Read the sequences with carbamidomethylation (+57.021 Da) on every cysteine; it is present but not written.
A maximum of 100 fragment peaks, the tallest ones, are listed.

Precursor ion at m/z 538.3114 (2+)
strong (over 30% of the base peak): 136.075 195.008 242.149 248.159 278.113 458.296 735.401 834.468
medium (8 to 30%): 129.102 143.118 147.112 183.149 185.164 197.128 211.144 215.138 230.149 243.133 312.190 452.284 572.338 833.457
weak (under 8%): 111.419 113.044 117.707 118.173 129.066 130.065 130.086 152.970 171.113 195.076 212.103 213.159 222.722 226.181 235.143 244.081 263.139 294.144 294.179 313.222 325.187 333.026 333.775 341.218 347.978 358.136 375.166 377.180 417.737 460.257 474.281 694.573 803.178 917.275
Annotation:
147.112  y1 +K
248.159  y2 +T
458.296  y4 +PI
572.338  y5 +N
735.401  y6 +Y
834.468  y7 +V
417.737  y7(2+)
474.281  y8(2+) +I
129.066  b2 +AG
242.149  b3 +I
341.218  b4 +V
129.102  y1-H2O
130.086  y1-NH3
230.149  y2-H2O
313.222  a4
143.118  internal GI-CO
171.113  internal GI
183.149  internal PI-CO
185.164  internal IV-CO
197.128  internal IT-H2O
211.144  internal PI
212.103  internal NP
213.159  internal IV
215.138  internal IT
235.143  internal VY-CO
263.139  internal VY
278.113  internal YN
294.179  internal PIT-H2O
312.190  internal PIT
325.187  internal NPI
375.166  internal YNP
377.180  internal VYN
136.075  immonium Y
Potential peptides:
1. AGIVYNPITK - 99%
Mods: none; Formula: C50H82N12O14; Precursor mass error: +0.8 ppm; Backbone bonds with an ion: 7 of 9; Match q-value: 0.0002; Order not fixed by the main ion series: A1-G2, P7-I8

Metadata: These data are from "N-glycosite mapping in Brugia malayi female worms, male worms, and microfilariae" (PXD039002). Derived from Brugia malayi. Experimental condition: material: whole worms; time: adult female; treatment: PNGase F deglycosylation in 18O water; extract: total tryptic peptides (no enrichment). Digestion protease: trypsin. The spectra come from Q Exactive, and fragmentation was by HCD.